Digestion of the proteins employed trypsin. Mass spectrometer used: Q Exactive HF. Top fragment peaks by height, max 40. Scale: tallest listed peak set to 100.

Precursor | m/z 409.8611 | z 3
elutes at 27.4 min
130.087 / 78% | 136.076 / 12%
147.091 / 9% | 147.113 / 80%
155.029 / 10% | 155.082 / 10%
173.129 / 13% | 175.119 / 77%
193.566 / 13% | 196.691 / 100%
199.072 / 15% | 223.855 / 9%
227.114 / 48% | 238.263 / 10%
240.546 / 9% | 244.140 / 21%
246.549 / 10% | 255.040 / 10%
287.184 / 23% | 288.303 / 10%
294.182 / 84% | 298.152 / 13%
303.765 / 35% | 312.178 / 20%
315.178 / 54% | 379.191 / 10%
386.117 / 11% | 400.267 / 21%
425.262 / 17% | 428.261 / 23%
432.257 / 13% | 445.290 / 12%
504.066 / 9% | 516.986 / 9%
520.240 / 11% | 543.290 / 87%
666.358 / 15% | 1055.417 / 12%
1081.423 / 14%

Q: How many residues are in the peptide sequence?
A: Number of residues: 10.

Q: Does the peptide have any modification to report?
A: Reportable modification: yes; oxidation on M6.

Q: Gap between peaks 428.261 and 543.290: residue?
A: A residue mass of 115.027, that of aspartate (D), matches the observed gap of 115.029.

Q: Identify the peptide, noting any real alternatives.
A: {"SRALDM[+15.9949]EDFK": 0.99}

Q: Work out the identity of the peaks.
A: y1-17 = 130.09, y1 = 147.11, b2-17 = 227.11, b2 = 244.14, a3 = 287.18, y2 = 294.18, b3-17 = 298.15, b3 = 315.18, a4 = 400.27, b4 = 428.26, y4-18 = 520.24, b5 = 543.29

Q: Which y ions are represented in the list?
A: y1 and y2.

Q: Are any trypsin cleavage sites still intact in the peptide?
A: Yes, 1: after R2.

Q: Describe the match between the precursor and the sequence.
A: Against the calculated m/z of 409.8607, the error is +1.1 ppm.

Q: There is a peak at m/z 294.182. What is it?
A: m/z: 294.182 | Ion: y2 | Description: the last 2 residues (FK), charge 1+